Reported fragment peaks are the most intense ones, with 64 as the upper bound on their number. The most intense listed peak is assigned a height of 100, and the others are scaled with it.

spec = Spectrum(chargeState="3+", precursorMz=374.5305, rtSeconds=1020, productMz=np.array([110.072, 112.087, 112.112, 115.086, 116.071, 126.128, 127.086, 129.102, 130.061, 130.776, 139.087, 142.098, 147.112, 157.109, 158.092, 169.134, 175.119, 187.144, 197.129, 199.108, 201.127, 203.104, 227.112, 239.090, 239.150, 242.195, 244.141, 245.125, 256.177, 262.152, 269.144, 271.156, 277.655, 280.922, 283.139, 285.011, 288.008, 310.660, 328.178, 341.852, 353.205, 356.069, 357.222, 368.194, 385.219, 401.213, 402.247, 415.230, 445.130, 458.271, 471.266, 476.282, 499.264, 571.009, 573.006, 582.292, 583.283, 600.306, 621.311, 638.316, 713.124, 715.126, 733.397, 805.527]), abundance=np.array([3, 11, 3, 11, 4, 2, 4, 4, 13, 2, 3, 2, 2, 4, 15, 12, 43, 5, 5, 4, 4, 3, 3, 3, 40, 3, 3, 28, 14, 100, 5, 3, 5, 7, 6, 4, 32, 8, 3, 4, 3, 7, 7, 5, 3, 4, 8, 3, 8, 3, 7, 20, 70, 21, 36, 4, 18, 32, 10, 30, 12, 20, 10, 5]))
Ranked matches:
1. VRENM[+15.9949]TLSR | very strong
Monoisotopic mass: 1120.5659 Da
Share of listed intensity explained: 48%
Bonds covered: 6 of 8
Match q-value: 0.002
Order taken from the database: V1-R2, T6-L7
Ion assignments:
262.15,y2
499.26,b4
175.12,y1
239.15,b2-NH3
245.13,y2-NH3
476.28,y4
158.09,y1-NH3
256.18,b2
112.09,immonium R-NH3
471.27,a4
357.22,a3
368.19,b3-NH3
157.11,y1-H2O
458.27,y4-H2O
385.22,b3
244.14,y2-H2O

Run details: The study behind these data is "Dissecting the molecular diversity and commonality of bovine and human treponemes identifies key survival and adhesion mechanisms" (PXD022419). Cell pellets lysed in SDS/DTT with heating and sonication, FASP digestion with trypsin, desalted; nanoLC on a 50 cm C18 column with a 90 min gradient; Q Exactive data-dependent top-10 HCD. The peptides come from proteins digested with trypsin. Instrument for these spectra: Q Exactive.